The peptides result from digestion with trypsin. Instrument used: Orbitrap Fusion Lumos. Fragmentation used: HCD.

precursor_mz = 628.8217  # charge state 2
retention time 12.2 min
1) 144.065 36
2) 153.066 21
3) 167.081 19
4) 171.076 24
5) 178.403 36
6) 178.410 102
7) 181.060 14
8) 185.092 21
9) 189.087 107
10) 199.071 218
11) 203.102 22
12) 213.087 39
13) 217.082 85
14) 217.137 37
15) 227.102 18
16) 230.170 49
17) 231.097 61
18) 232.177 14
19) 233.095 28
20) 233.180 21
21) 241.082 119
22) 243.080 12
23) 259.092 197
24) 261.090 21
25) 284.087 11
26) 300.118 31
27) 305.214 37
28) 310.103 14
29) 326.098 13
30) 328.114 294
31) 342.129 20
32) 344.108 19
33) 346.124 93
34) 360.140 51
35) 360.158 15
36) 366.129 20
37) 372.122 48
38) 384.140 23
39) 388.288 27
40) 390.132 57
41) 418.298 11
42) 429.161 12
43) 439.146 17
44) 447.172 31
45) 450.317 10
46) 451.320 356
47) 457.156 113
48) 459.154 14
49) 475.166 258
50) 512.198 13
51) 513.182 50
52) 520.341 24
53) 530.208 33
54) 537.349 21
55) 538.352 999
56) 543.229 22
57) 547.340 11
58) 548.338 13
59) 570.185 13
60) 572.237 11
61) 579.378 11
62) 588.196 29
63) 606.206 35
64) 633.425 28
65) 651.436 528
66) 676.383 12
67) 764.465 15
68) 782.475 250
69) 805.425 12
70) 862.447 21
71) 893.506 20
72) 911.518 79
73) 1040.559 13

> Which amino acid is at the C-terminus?
K, that is, lysine.

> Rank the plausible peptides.
DTEEMLSK[TMTpro] (very high)

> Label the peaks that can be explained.
y2 538.35 | y3 651.44 | y1 451.32 | b3-18 328.11 | b4 475.17 | y4 782.48 | b2-18 199.07 | int(EE) 259.09 | int(EE-18) 241.08 | b4-18 457.16 | a2 189.09 | b3 346.12 | b2 217.08 | y5 911.52 | int(TE) 231.10 | int(EEM) 390.13 | int(TEE) 360.14 | int(EEM-18) 372.12 | int(TE-18) 213.09 | intact tag 305.21 | b5 606.21 | a4 447.17 | b5-18 588.20 | y3-18 633.43 | int(EM-28) 233.10 | y2-18 520.34 | int(TE-28) 203.10 | int(EM) 261.09 | int(TEE-18) 342.13 | y5-18 893.51 | y4-18 764.47 | y6 1040.56 | int(EM-18) 243.08